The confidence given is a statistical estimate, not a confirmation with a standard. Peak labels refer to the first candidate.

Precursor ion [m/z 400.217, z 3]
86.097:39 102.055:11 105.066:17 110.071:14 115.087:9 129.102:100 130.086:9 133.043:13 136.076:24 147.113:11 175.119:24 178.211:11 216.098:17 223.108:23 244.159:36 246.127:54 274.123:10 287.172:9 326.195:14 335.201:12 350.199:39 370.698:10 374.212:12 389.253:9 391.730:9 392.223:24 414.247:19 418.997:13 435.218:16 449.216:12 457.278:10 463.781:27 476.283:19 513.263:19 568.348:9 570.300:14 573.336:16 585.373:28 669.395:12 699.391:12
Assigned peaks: no assignments
Sequences that fit: unknown
Neutral mass: 1197.629 Da

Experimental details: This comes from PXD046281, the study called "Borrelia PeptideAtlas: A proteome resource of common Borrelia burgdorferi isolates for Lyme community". The sample was prepared from Borreliella burgdorferi. Sample details: run type: fraction series; strain: B31-5A4; extract: total proteome, high pH reversed-phase fractionation; fraction: fraction 14.